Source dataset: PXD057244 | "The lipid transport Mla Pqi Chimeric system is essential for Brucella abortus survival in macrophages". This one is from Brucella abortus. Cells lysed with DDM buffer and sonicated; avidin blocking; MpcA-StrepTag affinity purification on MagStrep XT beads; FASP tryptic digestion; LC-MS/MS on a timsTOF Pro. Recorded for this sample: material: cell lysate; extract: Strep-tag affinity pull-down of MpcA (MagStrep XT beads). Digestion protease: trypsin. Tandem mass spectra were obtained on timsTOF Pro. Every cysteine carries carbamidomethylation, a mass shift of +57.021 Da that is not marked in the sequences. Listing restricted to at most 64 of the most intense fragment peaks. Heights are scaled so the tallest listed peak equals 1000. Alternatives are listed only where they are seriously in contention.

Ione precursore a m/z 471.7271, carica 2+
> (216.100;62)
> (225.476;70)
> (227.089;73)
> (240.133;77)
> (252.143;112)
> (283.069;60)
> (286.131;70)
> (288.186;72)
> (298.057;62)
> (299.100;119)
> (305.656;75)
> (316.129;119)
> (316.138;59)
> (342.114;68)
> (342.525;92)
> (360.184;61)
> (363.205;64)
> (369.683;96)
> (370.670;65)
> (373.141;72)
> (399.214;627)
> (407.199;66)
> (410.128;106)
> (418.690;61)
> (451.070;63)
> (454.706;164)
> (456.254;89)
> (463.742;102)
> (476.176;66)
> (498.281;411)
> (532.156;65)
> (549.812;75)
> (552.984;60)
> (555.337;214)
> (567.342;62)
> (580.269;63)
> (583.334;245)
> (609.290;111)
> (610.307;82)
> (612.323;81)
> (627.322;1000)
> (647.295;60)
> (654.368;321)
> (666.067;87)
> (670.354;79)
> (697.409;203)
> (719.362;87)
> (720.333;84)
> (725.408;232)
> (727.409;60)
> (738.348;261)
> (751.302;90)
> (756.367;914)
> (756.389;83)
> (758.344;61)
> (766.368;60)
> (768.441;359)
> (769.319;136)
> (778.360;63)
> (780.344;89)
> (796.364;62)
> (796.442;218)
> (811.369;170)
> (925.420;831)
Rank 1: WEEVSHR
Confidence: 98%
PTMs: none
Error: +4.4 ppm
Share of listed intensity explained: 35%
Cleavages seen: 4 of 6
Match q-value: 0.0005
Observed mass: 941.440 Da
Residues whose order the peaks leave open: S5-R7
Annotation: y5-NH3++ 305.656 | b2 316.129 | y6-H2O++ 369.683 | y3 399.214 | y4 498.281 | y5 627.322 | y6-H2O 738.348 | y6 756.367
Looks chimeric with: RGNAAIAAAQ/2 at m/z 471.76, with b6 583.334 | b7 654.368 | b8 725.408 | b9 796.442